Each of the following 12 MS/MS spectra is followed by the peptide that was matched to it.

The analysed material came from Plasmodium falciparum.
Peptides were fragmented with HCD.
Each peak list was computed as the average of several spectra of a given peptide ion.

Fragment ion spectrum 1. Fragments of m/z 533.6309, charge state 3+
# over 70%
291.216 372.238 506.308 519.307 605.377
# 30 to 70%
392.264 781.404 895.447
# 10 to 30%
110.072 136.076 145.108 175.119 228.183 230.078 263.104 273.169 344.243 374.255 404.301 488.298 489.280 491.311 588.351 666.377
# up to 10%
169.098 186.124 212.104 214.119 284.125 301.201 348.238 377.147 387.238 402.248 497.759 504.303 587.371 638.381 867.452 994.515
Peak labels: y3 (506.31), y1 (291.22), b4 (519.31), b3 (372.24), y4 (605.38), b7 (895.45), b6 (781.40), y2 (392.26), y3-NH3 (489.28), intact tag (145.11), b5 (666.38), a3 (344.24), b2 (273.17), a4 (491.31), y3-H2O (488.30), int. FD (263.10), int. DN (230.08), y4-NH3 (588.35), y2-H2O (374.26), b8 (994.52), a5 (638.38), int. NV-CO (186.12), int. NV (214.12), a7 (867.45), y4-H2O (587.37), int. FDN (377.15)
Candidate: (itraq4)-GAVFFDNVVNTK(itraq4)
Estimated probability: 99%
Calculated mass: 1597.8708 Da; Order not shown by the fragments: G1-A2

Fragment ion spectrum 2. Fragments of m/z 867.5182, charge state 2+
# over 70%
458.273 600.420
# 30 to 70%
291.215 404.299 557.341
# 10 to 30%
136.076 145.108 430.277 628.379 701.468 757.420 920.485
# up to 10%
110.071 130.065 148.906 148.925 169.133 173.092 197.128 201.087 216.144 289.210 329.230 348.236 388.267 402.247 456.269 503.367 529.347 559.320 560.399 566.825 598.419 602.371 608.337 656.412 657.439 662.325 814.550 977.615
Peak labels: y4 (600.42), b3 (458.27), b4 (557.34), y2 (404.30), y1 (291.22), b5 (628.38), b6 (757.42), y5 (701.47), imm(Y) (136.08), b7 (920.49), a3 (430.28), intact tag (145.11), y6 (814.55), b2 (329.23), a4 (529.35), b1 (216.14), y7 (977.62), y3 (503.37), int. PV-CO (169.13), int. PV (197.13), int. AE (201.09), int. AE-CO (173.09)
Candidate: (itraq4)-ALEVAEYLTPVLK(itraq4)
Estimated probability: 99%
Calculated mass: 1733.0219 Da; Order not shown by the fragments: none

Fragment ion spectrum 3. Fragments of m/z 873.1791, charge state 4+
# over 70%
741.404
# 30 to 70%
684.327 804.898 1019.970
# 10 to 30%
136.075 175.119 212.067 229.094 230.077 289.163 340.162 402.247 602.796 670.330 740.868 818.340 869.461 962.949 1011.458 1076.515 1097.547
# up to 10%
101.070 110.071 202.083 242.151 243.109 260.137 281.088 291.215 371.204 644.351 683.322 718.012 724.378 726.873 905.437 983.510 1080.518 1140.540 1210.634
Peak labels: y6 (741.40), b9++ (684.33), b15++ (1019.97), b11++ (804.90), b10++ (740.87), y9 (1097.55), y2 (289.16), b8++ (602.80), b14++ (962.95), int. NN (229.09), y3 (402.25), b6 (818.34), y1 (175.12), int. NQP (340.16), y7 (869.46), b16++ (1076.52), int. ND (230.08), b15-NH3++ (1011.46), imm(Y) (136.08), y6++ (371.20), y8 (983.51), y6-NH3 (724.38), b17++ (1140.54), y5 (644.35), int. IQ (242.15), y10 (1210.63), int. NQ (243.11), b1 (260.14), imm(Q) (101.07), int. SN (202.08), y9-NH3 (1080.52), b13++ (905.44)
Candidate: (itraq4)-DTNNNDK(itraq4)NYIQSNDNIQINNQPNQINR
Estimated probability: 99%
Calculated mass: 3488.6872 Da; Order not shown by the fragments: T2-D6, K7-N8, S12-N13, N23-Q24

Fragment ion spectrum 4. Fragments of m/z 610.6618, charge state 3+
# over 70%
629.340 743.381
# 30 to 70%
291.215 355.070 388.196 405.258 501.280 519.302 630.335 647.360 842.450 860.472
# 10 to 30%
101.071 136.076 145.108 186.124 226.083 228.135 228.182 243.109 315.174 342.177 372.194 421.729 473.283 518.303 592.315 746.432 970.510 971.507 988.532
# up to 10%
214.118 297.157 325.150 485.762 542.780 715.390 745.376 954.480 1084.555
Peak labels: b5 (743.38), b4 (629.34), b3 (501.28), y4-NH3 (630.34), y3 (519.30), y4 (647.36), y1 (291.22), b6 (842.45), y2 (405.26), y6 (860.47), b2 (388.20), y5 (746.43), int. QN (243.11), a3 (473.28), intact tag (145.11), y7-NH3 (971.51), int. NV-CO (186.12), imm(Q) (101.07), y7 (988.53), int. QNV (342.18), b7 (970.51), int. NI (228.14), int. NV (214.12), b8 (1084.56), a5 (715.39)
Candidate: (itraq4)-ENIQNVQNVQNNK(itraq4)
Estimated probability: 99%
Calculated mass: 1828.9635 Da; Order not shown by the fragments: E1-N2

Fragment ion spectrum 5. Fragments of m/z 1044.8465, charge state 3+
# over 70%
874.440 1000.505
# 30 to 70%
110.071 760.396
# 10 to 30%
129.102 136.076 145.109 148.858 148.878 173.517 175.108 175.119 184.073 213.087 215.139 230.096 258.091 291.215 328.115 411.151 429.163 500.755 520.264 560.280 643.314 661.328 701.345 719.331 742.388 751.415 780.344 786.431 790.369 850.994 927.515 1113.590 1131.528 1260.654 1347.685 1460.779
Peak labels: y8 (1000.51), b7 (874.44), b6 (760.40), imm(H) (110.07), y11 (1347.69), b6-H2O (742.39), b5-H2O (643.31), b5 (661.33), b4 (560.28), y5 (719.33), y9 (1113.59), int. PC(cam) (258.09), int. PDDT (429.16), b9 (1131.53), y8++ (500.76), y10 (1260.65), y1 (175.12), int. PD (213.09), int. PDD (328.12), intact tag (145.11), int. PC(cam)-CO (230.10), y6 (790.37), y12 (1460.78), int. TL (215.14)
Candidate: (itraq4)-ATENTVNPC(cam)PDDTLISFLPLAHMFER
Estimated probability: 99%
Calculated mass: 3131.5178 Da; Order not shown by the fragments: A1-N4, P8-C9, P10-L14, P19-L20, H22-E25

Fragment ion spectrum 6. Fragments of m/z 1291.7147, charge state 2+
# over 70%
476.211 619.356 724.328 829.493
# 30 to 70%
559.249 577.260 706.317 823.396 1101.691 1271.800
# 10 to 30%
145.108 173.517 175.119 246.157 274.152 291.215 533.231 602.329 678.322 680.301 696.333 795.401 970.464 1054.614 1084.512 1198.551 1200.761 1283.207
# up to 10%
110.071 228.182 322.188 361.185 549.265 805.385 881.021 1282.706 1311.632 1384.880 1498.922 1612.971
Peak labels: y7 (829.49), b3 (476.21), b5 (724.33), y5 (619.36), b6 (823.40), b4 (577.26), b4-H2O (559.25), y8 (1101.69), b5-H2O (706.32), y10 (1271.80), a5 (696.33), y1 (175.12), b1 (274.15), prec-NH3++ (1283.21), y9 (1200.76), b7 (970.46), b9 (1198.55), intact tag (145.11), a1 (246.16), a6 (795.40), y5-NH3 (602.33), b8 (1084.51), b10 (1311.63), y12 (1498.92), b2 (361.19), prec-H2O++ (1282.71), y11 (1384.88), y13 (1612.97), b6-H2O (805.39), y2 (322.19), a4 (549.27)
Candidate: (itraq4)-ESDTFVFNNIAVK(itraq4)PIPSLFR
Estimated probability: 99%
Calculated mass: 2581.4148 Da; Order not shown by the fragments: P14-I15, P16-L18

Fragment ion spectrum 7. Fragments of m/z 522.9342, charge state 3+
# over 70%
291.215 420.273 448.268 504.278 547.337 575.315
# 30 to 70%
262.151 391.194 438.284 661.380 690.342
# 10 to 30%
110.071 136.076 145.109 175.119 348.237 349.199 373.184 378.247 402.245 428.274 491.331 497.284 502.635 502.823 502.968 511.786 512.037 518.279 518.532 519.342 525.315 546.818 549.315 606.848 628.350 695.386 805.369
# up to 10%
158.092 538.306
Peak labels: b3 (448.27), b4 (547.34), a3 (420.27), y4 (504.28), y5 (575.32), y6 (690.34), b5 (661.38), y3 (391.19), y2 (262.15), y7 (805.37), intact tag (145.11), y1 (175.12), a4 (519.34), y3-H2O (373.18), b2 (349.20), y1-NH3 (158.09)
Candidate: (itraq4)-FGVVNTDDALESR
Estimated probability: 99%
Calculated mass: 1565.7807 Da; Order not shown by the fragments: F1-G2

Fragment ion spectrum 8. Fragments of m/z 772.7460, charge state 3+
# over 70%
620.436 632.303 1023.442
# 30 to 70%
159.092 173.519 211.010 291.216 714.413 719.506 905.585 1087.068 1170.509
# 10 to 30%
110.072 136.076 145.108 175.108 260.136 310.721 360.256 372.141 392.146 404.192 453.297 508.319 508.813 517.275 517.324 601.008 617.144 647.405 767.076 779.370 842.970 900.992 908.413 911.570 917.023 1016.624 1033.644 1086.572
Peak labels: b8 (1023.44), y3 (620.44), b5 (632.30), y4 (719.51), y5 (905.59), y1 (291.22), imm(W) (159.09), b9 (1170.51), b3 (404.19), y5++ (453.30), b6 (779.37), y6 (1033.64), b1 (260.14), y6++ (517.32), y8++ (647.41), y11++ (842.97), b7 (908.41), b4 (517.28), int. DFE (392.15), intact tag (145.11), y6-NH3 (1016.62), y4++ (360.26), prec-NH3+++ (767.08), y6-NH3++ (508.81), y3++ (310.72)
Candidate: (itraq4)-DGSIDFEDFLQWVGK(itraq4)K(itraq4)
Estimated probability: 99%
Calculated mass: 2315.2163 Da; Order not shown by the fragments: G2-S3, G14-K15

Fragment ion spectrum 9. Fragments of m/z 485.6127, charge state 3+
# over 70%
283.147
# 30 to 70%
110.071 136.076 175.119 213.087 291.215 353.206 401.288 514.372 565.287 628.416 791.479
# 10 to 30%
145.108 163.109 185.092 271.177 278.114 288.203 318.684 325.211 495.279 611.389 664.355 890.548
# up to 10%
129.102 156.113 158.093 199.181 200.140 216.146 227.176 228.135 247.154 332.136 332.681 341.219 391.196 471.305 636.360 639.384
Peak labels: b4++ (283.15), imm(Y) (136.08), int. PD (213.09), y5 (628.42), b4 (565.29), b2 (353.21), y1 (175.12), y6 (791.48), y4 (514.37), y3 (401.29), imm(H) (110.07), y2 (288.20), a2 (325.21), b5 (664.36), int. YN (278.11), y2-NH3 (271.18), intact tag (145.11), y5-NH3 (611.39), int. PD-CO (185.09), y7 (890.55), y1-NH3 (158.09), b1 (216.15), b5++ (332.68), int. LL-CO (199.18), int. NL (228.14), int. NL-CO (200.14), int. YNL (391.20), a5 (636.36), int. LL (227.18), int. NLL (341.22)
Candidate: (itraq4)-AHPDVYNLLLR
Estimated probability: 99%
Calculated mass: 1453.8163 Da; Order not shown by the fragments: P3-D4

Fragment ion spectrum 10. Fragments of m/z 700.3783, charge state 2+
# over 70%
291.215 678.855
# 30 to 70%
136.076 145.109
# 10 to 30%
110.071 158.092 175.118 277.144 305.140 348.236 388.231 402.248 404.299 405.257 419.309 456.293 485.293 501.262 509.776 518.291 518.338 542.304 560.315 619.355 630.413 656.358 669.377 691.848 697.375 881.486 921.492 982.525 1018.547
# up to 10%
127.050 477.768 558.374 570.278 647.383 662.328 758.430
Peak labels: y1 (291.22), intact tag (145.11), y2 (404.30), y3 (518.34), b1 (305.14), b3-H2O (501.26), a1 (277.14), y6 (881.49), y7 (982.53), y4 (647.38)
Candidate: (itraq4)-C(cam)LTSFENIK(itraq4)
Estimated probability: 99%
Calculated mass: 1398.7421 Da; Order not shown by the fragments: S4-F5

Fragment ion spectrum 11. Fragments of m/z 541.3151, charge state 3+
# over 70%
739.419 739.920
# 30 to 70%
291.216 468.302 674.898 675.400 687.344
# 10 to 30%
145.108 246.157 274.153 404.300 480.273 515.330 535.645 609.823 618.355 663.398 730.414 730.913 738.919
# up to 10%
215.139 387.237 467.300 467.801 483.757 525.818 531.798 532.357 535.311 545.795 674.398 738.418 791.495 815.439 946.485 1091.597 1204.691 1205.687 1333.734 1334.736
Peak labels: y5++ (468.30), y9++ iso1 (675.40), y1 (291.22), y9++ (674.90), b5 (687.34), b1 (274.15), y8++ (618.36), y2 (404.30), b8++ (609.82), intact tag (145.11), prec-NH3+++ (535.65), a1 (246.16), b6++ (480.27), y4 (663.40), y3-NH3 (515.33), prec-H2O+++ (535.31), b7++ (545.80), y3 (532.36), b2 (387.24), y6++ (525.82)
Candidate: (itraq4)-ELGQDK(itraq4)MQIK(itraq4)
Estimated probability: 99%
Calculated mass: 1620.9234 Da; Order not shown by the fragments: G3-Q4

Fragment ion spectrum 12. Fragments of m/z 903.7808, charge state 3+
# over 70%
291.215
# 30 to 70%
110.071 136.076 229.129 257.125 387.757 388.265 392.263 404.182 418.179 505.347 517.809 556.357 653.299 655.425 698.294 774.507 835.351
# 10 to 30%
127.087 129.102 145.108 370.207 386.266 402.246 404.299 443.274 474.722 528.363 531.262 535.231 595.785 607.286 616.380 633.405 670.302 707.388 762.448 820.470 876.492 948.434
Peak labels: y1 (291.22), y2 (392.26), b9++ (653.30), b5 (835.35), imm(Y) (136.08), b4 (698.29), y3 (505.35), b5++ (418.18), imm(H) (110.07), intact tag (145.11), y6 (876.49), y4-NH3 (616.38), y4 (633.41), y5 (762.45), a4 (670.30), b7++ (531.26), b6++ (474.72), b8++ (595.79), b6 (948.43), b3 (535.23)
Candidate: (itraq4)-ETC(cam)YHIIEDIDSNVNEQITK(itraq4)
Estimated probability: 99%
Calculated mass: 2708.3207 Da; Order not shown by the fragments: E1-C3, I10-V14